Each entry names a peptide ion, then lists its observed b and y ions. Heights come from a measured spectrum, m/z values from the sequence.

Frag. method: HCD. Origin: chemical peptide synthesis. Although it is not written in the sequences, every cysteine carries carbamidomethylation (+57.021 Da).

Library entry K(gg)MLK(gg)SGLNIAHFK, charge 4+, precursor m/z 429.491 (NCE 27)
147.113; 14 [y1]
216.124; 4 [y3^2]
251.642; 6 [y4^2]
294.181; 38 [y2]
308.184; 22 [y5^2]
329.520; 2 [b7^3]
365.206; 22 [y6^2]
374.186; 30 [b2]
408.723; 2 [b5^2]
410.231; 11 [y10^3]
421.748; 13 [y7^2]
431.240; 50 [y3]
447.926; 11 [y11^3]
450.259; 24 [y8^2]
487.270; 44 [b3]
491.606; 2 [y12^3]
493.775; 93 [y9^2]
502.277; 100 [y4]
550.798; 7 [b8^2]
607.340; 3 [b9^2]
614.844; 24 [y10^2]
615.361; 61 [y5]
671.385; 10 [y11^2]
711.388; 2 [b11^2]
729.408; 52 [b4]
736.906; 2 [y12^2]
816.440; 2 [b5]
842.488; 5 [y7]
899.510; 8 [y8]
986.542; 12 [y9]

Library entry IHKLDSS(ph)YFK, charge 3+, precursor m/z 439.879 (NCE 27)
147.113; 58 [y1]
251.150; 24 [b2]
294.181; 10 [y2]
304.182; 15 [b5^2]
379.245; 8 [b3]
457.245; 8 [y3]
534.244; 12 [y8^2]
602.774; 44 [y9^2]
694.388; 100 [b6]
939.386; 9 [y7]

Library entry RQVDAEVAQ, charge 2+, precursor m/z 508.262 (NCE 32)
147.076; 84 [y1]
218.114; 43 [y2]
317.182; 2 [y3]
350.175; 2 [b6^2]
384.235; 2 [b3]
399.709; 2 [b7^2]
499.262; 16 [b4]
570.299; 9 [b5]
699.342; 100 [b6]
798.410; 67 [b7]
869.448; 64 [b8]

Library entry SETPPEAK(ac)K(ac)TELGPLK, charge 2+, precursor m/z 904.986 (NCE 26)
217.082; 2 [b2]
318.130; 2 [b3]
357.250; 1 [y3]
414.271; 2 [y4]
527.355; 1 [y5]
697.898; 4 [y12^2]
712.315; 1 [b7]
746.424; 100 [y13^2]
757.445; 2 [y7]
796.948; 11 [y14^2]
927.551; 2 [y8]
1097.656; 3 [y9]
1168.694; 2 [y10]
1394.789; 6 [y12]
1491.842; 3 [y13]

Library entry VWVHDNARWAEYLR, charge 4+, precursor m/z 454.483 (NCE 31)
175.119; 13 [y1]
286.155; 6 [b2]
288.203; 3 [y2]
451.266; 10 [y3]
477.569; 89 [y11^3]
497.267; 1 [y7^2]
510.592; 21 [y12^3]
532.785; 4 [y8^2]
572.618; 16 [y13^3]
580.309; 5 [y4]
589.807; 32 [y9^2]
647.320; 59 [y10^2]
651.346; 4 [y5]
715.850; 100 [y11^2]
765.384; 21 [y12^2]
837.425; 6 [y6]

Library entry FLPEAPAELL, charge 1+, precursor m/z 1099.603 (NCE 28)
132.102; 1 [y1]
261.160; 3 [b2]
358.213; 2 [b3]
374.229; 3 [y3]
487.255; 4 [b4]
542.318; 100 [y5]
558.292; 27 [b5]
613.356; 25 [y6]
655.345; 3 [b6]
726.382; 4 [b7]
839.451; 74 [y8]
855.425; 15 [b8]
952.535; 1 [y9]
968.509; 11 [b9]

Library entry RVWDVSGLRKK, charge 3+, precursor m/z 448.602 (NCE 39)
147.113; 3 [y1]
221.632; 1 [b3^2]
256.177; 9 [b2]
275.208; 2 [y2]
301.211; 2 [y5^2]
344.727; 4 [y6^2]
442.256; 9 [b3]
535.299; 1 [b9^2]
544.393; 3 [y4]
544.814; 2 [y9^2]
557.283; 100 [b4]
599.346; 1 [b10^2]
601.414; 19 [y5]
656.352; 5 [b5]
688.446; 35 [y6]
787.515; 3 [y7]
902.542; 1 [y8]

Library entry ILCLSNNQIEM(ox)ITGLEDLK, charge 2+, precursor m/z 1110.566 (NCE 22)
147.113; 11 [y1]
260.197; 15 [y2]
375.224; 43 [y3]
387.206; 46 [b3]
500.290; 13 [b4]
504.266; 85 [y4]
617.350; 16 [y5]
674.372; 62 [y6]
775.420; 82 [y7]
997.482; 100 [y17^2]
1035.539; 22 [y9]
1056.551; 56 [b9]
1164.582; 71 [y10]
1277.666; 24 [y11]
1445.713; 25 [b12]
1546.760; 16 [b13]
1716.866; 14 [b15]
1720.842; 44 [y15]

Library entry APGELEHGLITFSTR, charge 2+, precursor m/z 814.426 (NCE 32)
169.097; 11 [b2]
175.119; 13 [y1]
226.119; 9 [b3]
276.167; 4 [y2]
355.161; 31 [b4]
363.199; 12 [y3]
468.245; 13 [b5]
510.267; 12 [y4]
516.285; 27 [y9^2]
580.807; 4 [y10^2]
597.288; 16 [b6]
611.315; 31 [y5]
637.349; 11 [y11^2]
701.870; 9 [y12^2]
724.399; 30 [y6]
730.381; 27 [y13^2]
734.347; 18 [b7]
778.907; 68 [y14^2]
791.368; 8 [b8]
837.483; 20 [y7]
894.504; 100 [y8]
904.452; 11 [b9]
1017.536; 8 [b10]
1031.563; 85 [y9]
1118.584; 2 [b11]
1160.606; 48 [y10]
1265.652; 2 [b12]
1273.690; 20 [y11]
1402.733; 5 [y12]
1459.754; 17 [y13]
1556.807; 1 [y14]

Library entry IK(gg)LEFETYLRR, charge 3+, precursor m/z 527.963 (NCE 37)
175.119; 17 [y1]
331.220; 1 [y2]
354.711; 8 [y5^2]
356.229; 5 [b2]
419.233; 2 [y6^2]
444.304; 2 [y3]
492.767; 22 [y7^2]
557.288; 27 [y8^2]
607.367; 2 [y4]
613.830; 100 [y9^2]
708.415; 4 [y5]
734.899; 61 [y10^2]
837.458; 2 [y6]
984.526; 4 [y7]
1113.569; 2 [y8]

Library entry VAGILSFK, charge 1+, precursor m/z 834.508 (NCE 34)
147.113; 26 [y1]
171.113; 15 [b2]
228.134; 64 [b3]
294.181; 35 [y2]
341.218; 51 [b4]
381.213; 100 [y3]
454.302; 16 [b5]
494.297; 71 [y4]
541.334; 6 [b6]
607.381; 8 [y5]
664.403; 27 [y6]
735.440; 16 [y7]

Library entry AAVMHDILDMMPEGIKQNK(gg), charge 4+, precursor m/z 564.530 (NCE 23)
143.081; 8 [b2]
242.150; 2 [b3]
261.156; 5 [y1]
343.189; 15 [y8^3]
369.684; 3 [b7^2]
375.199; 1 [y2]
386.869; 3 [y9^3]
401.233; 2 [y6^2]
426.226; 2 [b8^2]
430.550; 2 [y10^3]
468.892; 2 [y11^3]
483.739; 10 [b9^2]
503.257; 2 [y3]
506.587; 2 [y12^3]
514.280; 100 [y8^2]
549.260; 10 [b10^2]
579.800; 16 [y9^2]
614.780; 2 [b11^2]
625.276; 3 [b6]
631.352; 5 [y4]
645.321; 8 [y10^2]
671.990; 7 [y16^3]
702.834; 22 [y11^2]
705.013; 20 [y17^3]
728.692; 5 [y18^3]
738.360; 17 [b7]
744.436; 2 [y5]
759.376; 5 [y12^2]
801.458; 9 [y6]
851.444; 3 [b8]
930.500; 1 [y7]
966.471; 12 [b9]
1027.553; 9 [y8]
1097.512; 13 [b10]
1228.552; 4 [b11]